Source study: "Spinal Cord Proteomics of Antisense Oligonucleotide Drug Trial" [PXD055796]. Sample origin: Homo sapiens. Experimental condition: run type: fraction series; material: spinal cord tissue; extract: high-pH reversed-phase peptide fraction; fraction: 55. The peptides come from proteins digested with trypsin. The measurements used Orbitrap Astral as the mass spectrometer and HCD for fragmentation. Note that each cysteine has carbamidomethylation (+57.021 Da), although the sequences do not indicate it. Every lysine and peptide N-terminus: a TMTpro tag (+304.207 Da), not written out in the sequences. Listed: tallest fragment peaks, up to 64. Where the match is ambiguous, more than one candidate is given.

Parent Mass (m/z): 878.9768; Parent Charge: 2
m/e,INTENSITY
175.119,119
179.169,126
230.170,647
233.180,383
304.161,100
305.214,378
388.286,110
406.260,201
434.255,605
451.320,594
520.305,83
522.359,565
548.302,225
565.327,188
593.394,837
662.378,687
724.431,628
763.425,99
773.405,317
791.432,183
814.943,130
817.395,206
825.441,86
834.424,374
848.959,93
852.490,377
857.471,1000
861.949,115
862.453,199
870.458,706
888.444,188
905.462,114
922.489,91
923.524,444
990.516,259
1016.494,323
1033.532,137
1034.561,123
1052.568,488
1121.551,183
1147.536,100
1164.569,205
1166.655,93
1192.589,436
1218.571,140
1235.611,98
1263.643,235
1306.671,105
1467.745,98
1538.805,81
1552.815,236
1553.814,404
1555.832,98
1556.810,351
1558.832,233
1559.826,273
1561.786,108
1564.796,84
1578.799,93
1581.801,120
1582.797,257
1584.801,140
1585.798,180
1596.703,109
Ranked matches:
- ENR[Deamidated]EAQMAAK 90%
Modified residues: citrullination on R3
Elemental formula: C61[13C]14H127N17[15N]4O24S
Monoisotopic mass: 1755.9435 Da
Precursor error: -2.5 ppm
Matched intensity: 49%
From protein: Stathmin (STMN1, P16949)
Organism: Homo sapiens
Measured neutral mass: 1755.939 Da
Order not fixed by the main ion series: none
Peak assignments: 305.214 (cleaved tag); 406.260 (a1); 434.255 (b1); 451.320 (y1); 520.305 (a2); 522.359 (y2); 548.302 (b2); 593.394 (y3); 724.431 (y4); 817.395 (b4-NH3); 834.424 (b4); 852.490 (y5); 870.458 (parent-NH3 2+); 888.444 (b5-NH3); 905.462 (b5); 923.524 (y6); 1016.494 (b6-NH3); 1033.532 (b6); 1034.561 (y7-H2O); 1052.568 (y7); 1147.536 (b7-NH3); 1164.569 (b7); 1218.571 (b8-NH3); 1235.611 (b8); 1306.671 (y9-NH3)